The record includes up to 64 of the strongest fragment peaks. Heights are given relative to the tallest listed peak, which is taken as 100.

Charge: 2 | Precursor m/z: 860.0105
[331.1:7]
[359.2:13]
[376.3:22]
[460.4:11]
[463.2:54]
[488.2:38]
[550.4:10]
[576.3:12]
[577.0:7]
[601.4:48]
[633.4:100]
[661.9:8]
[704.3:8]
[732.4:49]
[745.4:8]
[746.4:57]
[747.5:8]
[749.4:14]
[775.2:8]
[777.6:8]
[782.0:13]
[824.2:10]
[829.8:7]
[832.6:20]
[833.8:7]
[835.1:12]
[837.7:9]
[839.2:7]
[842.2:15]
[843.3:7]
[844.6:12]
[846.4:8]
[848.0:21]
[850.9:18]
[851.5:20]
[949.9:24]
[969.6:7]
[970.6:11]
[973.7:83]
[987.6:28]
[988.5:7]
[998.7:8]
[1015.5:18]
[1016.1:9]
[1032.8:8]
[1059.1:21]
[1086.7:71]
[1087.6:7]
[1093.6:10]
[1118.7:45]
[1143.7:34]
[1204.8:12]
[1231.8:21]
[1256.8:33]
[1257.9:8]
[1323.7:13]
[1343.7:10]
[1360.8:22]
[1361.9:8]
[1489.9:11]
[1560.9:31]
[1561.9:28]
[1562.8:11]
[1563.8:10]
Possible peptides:
1. [+229.1629]-EELMQLLGLSK[+229.1629] 0.99
Molecular formula: C71[13C]8H137N15[15N]2O22S | Calculated monoisotopic mass: 1718.0054 Da | Precursor mass error: +0.6 ppm | Intensity explained: 65% | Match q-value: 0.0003 | From protein: tRNA (guanine(37)-N(1))-methyltransferase (TRMT5, Q32P41)
Assignments: 331.1 a(1) | 359.2 b(1) | 376.3 y(1) | 460.4 a(2) | 463.2 y(2) | 488.2 b(2) | 576.3 y(3) | 601.4 b(3) | 633.4 y(4) | 704.3 a(4) | 732.4 b(4) | 746.4 y(5) | 747.5 y(5) iso1 | 850.9 p-H2O++ | 969.6 y(7)-H2O | 970.6 y(7)-NH3 | 973.7 b(6) | 987.6 y(7) | 988.5 y(7) iso1 | 1086.7 b(7) | 1087.6 b(7) iso1 | 1118.7 y(8) | 1143.7 b(8) | 1231.8 y(9) | 1256.8 b(9) | 1257.9 b(9) iso1 | 1343.7 b(10) | 1360.8 y(10) | 1361.9 y(10) iso1

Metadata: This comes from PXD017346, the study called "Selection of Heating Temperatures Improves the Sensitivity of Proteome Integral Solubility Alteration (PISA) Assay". Sample from Homo sapiens. Sample details: material: cell line lysate. Digested with trypsin. These are CID spectra acquired on Orbitrap Fusion. Fragments were measured at unit resolution, so match them within 0.5 m/z.